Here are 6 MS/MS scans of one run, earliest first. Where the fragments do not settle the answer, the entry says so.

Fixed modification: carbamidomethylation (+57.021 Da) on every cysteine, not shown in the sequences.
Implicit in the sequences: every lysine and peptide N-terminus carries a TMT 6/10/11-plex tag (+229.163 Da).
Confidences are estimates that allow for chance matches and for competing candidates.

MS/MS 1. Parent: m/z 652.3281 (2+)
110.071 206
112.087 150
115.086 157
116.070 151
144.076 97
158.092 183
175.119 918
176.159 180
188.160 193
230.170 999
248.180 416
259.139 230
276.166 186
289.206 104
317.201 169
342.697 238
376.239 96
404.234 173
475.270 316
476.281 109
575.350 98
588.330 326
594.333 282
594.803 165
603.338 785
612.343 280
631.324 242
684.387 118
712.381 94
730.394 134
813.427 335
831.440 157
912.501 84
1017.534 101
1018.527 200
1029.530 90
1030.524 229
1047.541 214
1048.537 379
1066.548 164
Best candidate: SSASS(+79.97)VTVTR
Confidence: 65%
Alternatives: SSAS(+79.97)SVTVTR (30%)
The peaks do not settle the modification site.
Organism: Homo sapiens
Measured neutral mass: 1302.642 Da
Fragment ions for the leading candidate: y1 = 175.119, y2 = 276.166, y4 = 476.281, y5 = 575.350, b1 = 317.201, b2 = 404.234, b3 = 475.270, y1-NH3 = 158.092, y2-NH3 = 259.139, b5-H3PO4 = 631.324, b6-H3PO4 = 730.394, b7-H3PO4 = 831.440, a1 = 289.206, a2 = 376.239, precursor-H3PO4 2+ = 603.338, imm(R-NH3) = 112.087, cleaved tag = 230.170

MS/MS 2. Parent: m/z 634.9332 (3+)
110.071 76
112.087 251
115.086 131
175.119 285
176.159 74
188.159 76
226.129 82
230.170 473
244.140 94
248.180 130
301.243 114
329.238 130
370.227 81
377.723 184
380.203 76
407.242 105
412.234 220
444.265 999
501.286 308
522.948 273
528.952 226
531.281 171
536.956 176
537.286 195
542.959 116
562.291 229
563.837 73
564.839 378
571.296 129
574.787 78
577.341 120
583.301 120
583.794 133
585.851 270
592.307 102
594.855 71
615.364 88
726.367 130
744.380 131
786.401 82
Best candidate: VDGPRS(+79.97)PS(+79.97)YGRS(+79.97)R
Confidence: 50%
Alternatives: VDGPRS(+79.97)PSY(+79.97)GRS(+79.97)R (35%); VDGPRS(+79.97)PS(+79.97)Y(+79.97)GRSR (5%)
The peaks do not settle the modification site.
Organism: Homo sapiens
Measured neutral mass: 1901.778 Da
Fragment ions for the leading candidate: y1 = 175.119, b1 = 329.238, b2 = 444.265, b3 = 501.286, b5 2+ = 377.723, y2-H3PO4 = 244.140, b6-H3PO4 2+ = 412.234, a1 = 301.243, imm(R-NH3) = 112.087, cleaved tag = 230.170

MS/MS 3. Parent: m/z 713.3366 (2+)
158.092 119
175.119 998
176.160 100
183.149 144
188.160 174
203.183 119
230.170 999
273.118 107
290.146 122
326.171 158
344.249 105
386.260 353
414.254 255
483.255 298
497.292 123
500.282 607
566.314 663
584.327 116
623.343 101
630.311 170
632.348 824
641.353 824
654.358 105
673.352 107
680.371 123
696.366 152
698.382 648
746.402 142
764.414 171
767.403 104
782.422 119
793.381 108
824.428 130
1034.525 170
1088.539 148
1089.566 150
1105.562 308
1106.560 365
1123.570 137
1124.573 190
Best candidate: PSM(+15.99)S(+79.97)PTPLDR
Confidence: 85%
Alternatives: none of these (15%)
Calculated monoisotopic mass: 1424.6574 Da
Bond coverage: 5 of 9
Organism: Homo sapiens
Measured neutral mass: 1424.659 Da
Fragment ions: y1 = 175.119, y2 = 290.146, y4 = 500.282, y6 = 698.382, b2 = 414.254, y1-NH3 = 158.092, y2-NH3 = 273.118, y4-NH3 = 483.255, y6-H2O = 680.371, y7-H3PO4 = 767.403, b3-CH4SO = 497.292, b4-H3PO4 = 630.311, a2 = 386.260, internal PLD = 326.171, cleaved tag = 230.170

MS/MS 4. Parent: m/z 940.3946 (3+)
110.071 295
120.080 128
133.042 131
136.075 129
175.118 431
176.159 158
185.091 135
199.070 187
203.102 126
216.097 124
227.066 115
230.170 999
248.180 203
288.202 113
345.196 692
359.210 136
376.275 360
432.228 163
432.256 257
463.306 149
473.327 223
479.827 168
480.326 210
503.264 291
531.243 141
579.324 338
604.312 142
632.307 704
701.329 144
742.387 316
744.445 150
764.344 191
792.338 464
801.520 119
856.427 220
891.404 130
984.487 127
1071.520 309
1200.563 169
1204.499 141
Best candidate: N(+0.98)S(+79.97)AECVSEDDTTESQNYFGSLR
Confidence: 75%
Alternatives: NSAECVS(+79.97)EDDTTESQNYFGSLR picked at isotope +1 (5%); none of these (20%)
Organism: Homo sapiens
Measured neutral mass: 2818.162 Da
Fragment ions for the leading candidate: y1 = 175.118, y2 = 288.202, y4 = 432.256, y5 = 579.324, y6 = 742.387, y7 = 856.427, y8 = 984.487, y9 = 1071.520, y10 = 1200.563, b1 = 345.196, b9-H3PO4 = 1204.499, imm(F) = 120.080, imm(C(cam)) = 133.042, imm(Y) = 136.075, cleaved tag = 230.170

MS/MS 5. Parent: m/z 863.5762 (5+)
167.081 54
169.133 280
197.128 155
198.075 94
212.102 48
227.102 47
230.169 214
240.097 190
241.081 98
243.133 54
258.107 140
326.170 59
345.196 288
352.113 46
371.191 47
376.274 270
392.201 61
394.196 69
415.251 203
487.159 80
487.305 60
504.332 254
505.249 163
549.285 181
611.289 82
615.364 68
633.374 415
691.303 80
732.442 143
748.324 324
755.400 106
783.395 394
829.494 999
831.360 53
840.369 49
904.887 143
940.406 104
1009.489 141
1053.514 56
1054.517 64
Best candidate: N(+0.98)GFPHPEPDCNPS(+79.97)EAAS(+79.97)EESNSEIEQEIPVEQK
Confidence: 90%
Calculated monoisotopic mass: 4312.8438 Da
Bond coverage: 12 of 32
Organism: Homo sapiens
Measured neutral mass: 4312.845 Da
Fragment ions: y1 = 376.274, y2 = 504.332, y3 = 633.374, y4 = 732.442, y5 = 829.494, y5 2+ = 415.251, b1 = 345.196, b3 = 549.285, b5 = 783.395, b5 2+ = 392.201, b7 = 1009.489, b7 2+ = 505.249, b9 2+ = 611.289, b10 2+ = 691.303, b11 2+ = 748.324, y2-NH3 = 487.305, y3-H2O = 615.364, b13-H3PO4 2+ = 831.360, a5 = 755.400, internal PV-CO = 169.133, internal PV = 197.128, internal NP = 212.102, internal PE = 227.102, internal EQ-H2O = 240.097, internal EI = 243.133, internal EQ = 258.107, internal PVE = 326.170, internal IEQ = 371.191, internal PDCN = 487.159, cleaved tag = 230.169

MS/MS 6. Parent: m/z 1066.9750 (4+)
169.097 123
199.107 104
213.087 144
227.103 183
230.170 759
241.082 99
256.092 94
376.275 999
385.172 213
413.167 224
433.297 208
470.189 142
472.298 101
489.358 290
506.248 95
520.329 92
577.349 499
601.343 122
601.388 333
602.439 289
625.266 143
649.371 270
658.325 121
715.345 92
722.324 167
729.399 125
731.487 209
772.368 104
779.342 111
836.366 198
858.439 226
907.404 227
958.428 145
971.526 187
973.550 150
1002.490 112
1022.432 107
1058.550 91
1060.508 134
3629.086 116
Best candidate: IEEQELSENT(+79.97)S(+79.97)LPAEEANGSLSEEEAN(+0.98)GPELGSGK picked at isotope +1
Confidence: 20%
Alternatives: IEEQELSENT(+79.97)S(+79.97)LPAEEAN(+0.98)GSLSEEEANGPELGSGK picked at isotope +1 (15%); IEEQELSEN(+0.98)T(+79.97)S(+79.97)LPAEEANGSLSEEEANGPELGSGK picked at isotope +1 (15%); IEEQELSENT(+79.97)S(+79.97)LPAEEANGSLSEEEANGPELGSGK picked at isotope +2 (15%); none of these (35%)
The 1 Da shift has two readings: isotope or deamidation.
Measured neutral mass: 4263.871 Da (M+1 peak)
Fragment ions for the leading candidate: y1 = 376.275, y2 = 433.297, y3 = 520.329, y4 = 577.349, y8 = 973.550, b2 = 472.298, b3 = 601.343, b4 = 729.399, b5 = 858.439, b6 = 971.526, b7 = 1058.550, cleaved tag = 230.170

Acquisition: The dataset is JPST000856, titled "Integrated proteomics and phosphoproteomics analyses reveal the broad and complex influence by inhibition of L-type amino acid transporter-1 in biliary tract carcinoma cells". Source species: Homo sapiens. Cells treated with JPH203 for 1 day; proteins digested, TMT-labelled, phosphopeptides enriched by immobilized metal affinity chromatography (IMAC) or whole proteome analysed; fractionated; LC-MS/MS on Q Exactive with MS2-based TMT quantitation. Sample conditions: strain: KKU-213; material: biliary tract cancer cells; extract: IMAC phosphopeptide enrichment. Cleaved with trypsin. Instrument used: Q Exactive.